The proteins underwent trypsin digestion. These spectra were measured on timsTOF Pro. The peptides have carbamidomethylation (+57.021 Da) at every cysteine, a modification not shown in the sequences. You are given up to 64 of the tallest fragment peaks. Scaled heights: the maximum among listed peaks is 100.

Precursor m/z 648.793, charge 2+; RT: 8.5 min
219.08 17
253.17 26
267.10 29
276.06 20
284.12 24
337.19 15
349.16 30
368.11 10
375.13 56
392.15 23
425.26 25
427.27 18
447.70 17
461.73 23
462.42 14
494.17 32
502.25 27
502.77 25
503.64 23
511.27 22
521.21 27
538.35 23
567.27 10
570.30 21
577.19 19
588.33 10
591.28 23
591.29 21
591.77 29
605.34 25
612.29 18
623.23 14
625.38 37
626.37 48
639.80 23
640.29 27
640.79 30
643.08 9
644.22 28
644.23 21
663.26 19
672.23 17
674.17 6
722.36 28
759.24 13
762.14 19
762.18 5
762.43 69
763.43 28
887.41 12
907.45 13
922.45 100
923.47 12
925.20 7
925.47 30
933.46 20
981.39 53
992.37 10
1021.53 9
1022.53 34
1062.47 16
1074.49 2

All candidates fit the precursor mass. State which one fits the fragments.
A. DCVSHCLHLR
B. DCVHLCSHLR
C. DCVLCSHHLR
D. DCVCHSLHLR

Candidate D: DCVCHSLHLR.

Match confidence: secure
Fragment assignments: {"276.06": "b2", "375.13": "b3", "425.26": "y3", "461.73": "y7 2+", "502.25": "y8-H2O 2+", "502.77": "y8-NH3 2+", "511.27": "y8 2+", "538.35": "y4", "591.29": "y9 2+", "625.38": "y5", "639.80": "p-H2O 2+", "640.29": "p-NH3 2+", "640.79": "p-NH3 2+ M+1", "672.23": "b5", "759.24": "b6", "762.43": "y6", "922.45": "y7", "1021.53": "y8"}